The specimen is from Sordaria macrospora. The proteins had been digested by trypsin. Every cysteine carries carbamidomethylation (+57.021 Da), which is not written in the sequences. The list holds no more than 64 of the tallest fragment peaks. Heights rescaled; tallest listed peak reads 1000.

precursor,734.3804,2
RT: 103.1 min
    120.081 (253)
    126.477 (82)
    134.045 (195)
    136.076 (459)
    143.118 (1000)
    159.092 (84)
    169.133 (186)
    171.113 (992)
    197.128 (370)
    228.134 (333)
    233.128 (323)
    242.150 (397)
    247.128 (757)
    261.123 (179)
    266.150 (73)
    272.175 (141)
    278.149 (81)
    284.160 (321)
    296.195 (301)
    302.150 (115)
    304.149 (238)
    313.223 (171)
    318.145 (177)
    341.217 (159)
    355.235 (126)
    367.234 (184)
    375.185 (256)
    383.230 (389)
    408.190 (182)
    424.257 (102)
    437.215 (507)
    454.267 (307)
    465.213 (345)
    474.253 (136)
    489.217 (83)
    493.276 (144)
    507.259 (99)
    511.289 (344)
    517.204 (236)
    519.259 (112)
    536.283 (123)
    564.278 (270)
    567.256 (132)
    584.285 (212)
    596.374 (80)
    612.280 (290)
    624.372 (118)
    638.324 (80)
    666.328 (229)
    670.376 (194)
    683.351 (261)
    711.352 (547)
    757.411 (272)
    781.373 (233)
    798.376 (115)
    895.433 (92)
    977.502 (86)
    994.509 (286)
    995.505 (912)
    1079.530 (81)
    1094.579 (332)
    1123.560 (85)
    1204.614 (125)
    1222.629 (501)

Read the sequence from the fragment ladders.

The precursor has m/z 734.3804 and charge 2+, which gives a neutral mass of 1466.746 Da.

The y series is read from the C-terminus and starts from water plus a proton (19.018):
y1 134.045: +115.027 = D
y2 247.128: +113.083 = L/I
y3 304.149: +57.021 = G
y4 375.185: +71.036 = A
y5 474.253: +99.068 = V
y7 670.376: +196.123 = perhaps P + V (order unknown)
y8 757.411: +87.035 = S
Taking the last y ion from MH+ leaves 710.34 = a gap of unknown composition

We read the b series from the N-terminus, starting from a proton (1.007):
b 302.150: +301.143 = a gap of unknown composition
b 465.213: +163.063 = Y
b 612.280: +147.067 = F
b 711.352: +99.072 = V
b 798.376: +87.024 = S
b 895.433: +97.057 = P
b 994.509: +99.076 = V

These steps get as far as [gap 301.143]YFVSPVVAGLD, leaving the gaps open. Read L as L or I.

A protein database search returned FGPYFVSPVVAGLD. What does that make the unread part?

FGP accounts for the 301.143 gap (calc. 301.143).
Peptide mass: 1466.745 Da (calculated).

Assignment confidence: 99%
Fragment assignments:
immonium F	120.081
y1	134.045
immonium Y	136.076
internal VAG	228.134
internal AGL	242.150
y2	247.128
internal VSP-H2O	266.150
internal VSP	284.160
internal PVV	296.195
b3	302.150
y3	304.149
internal GPY	318.145
internal VAGL	341.217
internal PVVA	367.234
y4	375.185
internal VSPV	383.230
internal PYF	408.190
internal PVVAG	424.257
a4	437.215
b4	465.213
y5	474.253
internal PYFV	507.259
a5	584.285
b5	612.280
y7	670.376
a6	683.351
b6	711.352
y8	757.411
b7	798.376
b8	895.433
b9	994.509